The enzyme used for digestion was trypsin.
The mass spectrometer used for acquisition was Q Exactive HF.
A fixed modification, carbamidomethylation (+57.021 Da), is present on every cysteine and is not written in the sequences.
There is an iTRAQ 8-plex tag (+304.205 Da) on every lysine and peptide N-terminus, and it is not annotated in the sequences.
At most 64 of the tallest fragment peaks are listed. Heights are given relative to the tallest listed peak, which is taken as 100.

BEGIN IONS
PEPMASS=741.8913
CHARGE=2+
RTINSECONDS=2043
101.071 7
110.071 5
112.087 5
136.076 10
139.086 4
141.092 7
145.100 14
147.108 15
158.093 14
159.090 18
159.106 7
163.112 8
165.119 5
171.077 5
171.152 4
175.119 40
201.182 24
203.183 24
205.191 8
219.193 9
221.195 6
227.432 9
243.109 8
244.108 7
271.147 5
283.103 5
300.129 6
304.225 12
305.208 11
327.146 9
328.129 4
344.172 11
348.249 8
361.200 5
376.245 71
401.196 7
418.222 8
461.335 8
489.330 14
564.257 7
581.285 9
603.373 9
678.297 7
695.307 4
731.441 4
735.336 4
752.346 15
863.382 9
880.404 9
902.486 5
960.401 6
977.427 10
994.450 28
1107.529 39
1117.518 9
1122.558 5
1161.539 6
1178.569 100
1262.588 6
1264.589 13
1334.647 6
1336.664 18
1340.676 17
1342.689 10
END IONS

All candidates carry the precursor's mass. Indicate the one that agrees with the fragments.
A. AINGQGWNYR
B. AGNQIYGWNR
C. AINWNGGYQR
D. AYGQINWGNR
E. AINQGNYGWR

E: AINQGNYGWR. Matching the b and y ions to the spectrum gives 7 for A, 3 for B, 7 for C, 3 for D and 13 for E.

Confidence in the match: 0.99
Peak labels: 101.071 Imm-Q | 112.087 Imm-R-NH3 | 136.076 Imm-Y | 158.093 y1-NH3 | 159.090 Imm-W | 175.119 y1 | 243.109 internal-NQ | 244.108 internal-GW | 300.129 internal-NQG | 344.172 y2-NH3 | 348.249 a1 | 361.200 y2 | 376.245 b1 | 401.196 y3-NH3 | 418.222 y3 | 461.335 a2 | 489.330 b2 | 564.257 y4-NH3 | 581.285 y4 | 603.373 b3 | 678.297 y5-NH3 | 731.441 b4 | 752.346 y6 | 863.382 y7-NH3 | 880.404 y7 | 902.486 b6 | 977.427 y8-NH3 | 994.450 y8 | 1107.529 y9